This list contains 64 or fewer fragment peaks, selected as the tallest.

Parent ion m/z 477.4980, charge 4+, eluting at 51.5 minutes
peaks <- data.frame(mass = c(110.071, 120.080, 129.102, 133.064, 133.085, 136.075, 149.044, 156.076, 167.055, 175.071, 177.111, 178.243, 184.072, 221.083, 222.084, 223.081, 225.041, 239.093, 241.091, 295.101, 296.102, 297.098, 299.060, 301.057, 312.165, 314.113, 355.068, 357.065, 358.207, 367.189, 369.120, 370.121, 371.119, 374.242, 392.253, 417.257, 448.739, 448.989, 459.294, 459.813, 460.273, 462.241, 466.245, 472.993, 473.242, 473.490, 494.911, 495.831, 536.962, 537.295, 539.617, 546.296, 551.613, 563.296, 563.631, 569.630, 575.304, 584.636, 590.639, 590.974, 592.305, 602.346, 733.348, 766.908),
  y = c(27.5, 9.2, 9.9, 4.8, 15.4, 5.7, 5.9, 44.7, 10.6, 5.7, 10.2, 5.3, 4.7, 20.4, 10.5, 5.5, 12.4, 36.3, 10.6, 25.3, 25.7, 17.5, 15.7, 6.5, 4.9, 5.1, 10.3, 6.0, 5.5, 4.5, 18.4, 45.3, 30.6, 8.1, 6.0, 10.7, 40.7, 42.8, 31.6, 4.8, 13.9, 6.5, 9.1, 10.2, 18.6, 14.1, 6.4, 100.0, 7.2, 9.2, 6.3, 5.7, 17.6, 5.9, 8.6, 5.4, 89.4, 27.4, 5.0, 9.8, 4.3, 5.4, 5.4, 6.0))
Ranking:
* DSARFRYLMGERLGVH | strong
Chemical formula: C83H131N27O23S
Bonds covered: 6 of 15
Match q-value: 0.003
Stretches of unproven order: S2-R6, Y7-R12
Annotated peaks: 156.076 y1, 312.165 y3, 448.739 y15(4+), 367.189 b6(2+), 494.911 b12(3+), 551.613 b14(3+), 584.636 b15(3+), 175.071 a2, 472.993 precursor-H2O(4+), 473.242 precursor-NH3(4+), 460.273 internal-RFR, 462.241 internal-SARF, 110.071 Imm-H, 120.080 Imm-F, 136.075 Imm-Y, 448.989 y15(4+) iso1, 473.490 precursor-NH3(4+) iso1

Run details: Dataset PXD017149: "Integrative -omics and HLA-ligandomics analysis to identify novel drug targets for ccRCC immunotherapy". In terms of species, the sample is from Homo sapiens. The sample: material: tumor tissue; clinical group: clear cell renal cell carcinoma; extract: HLA class II peptides (Tü39 and L243 immunoprecipitation). Peptides analyzed as is, no protease digest. Spectra were acquired by HCD fragmentation; the instrument was LTQ Orbitrap.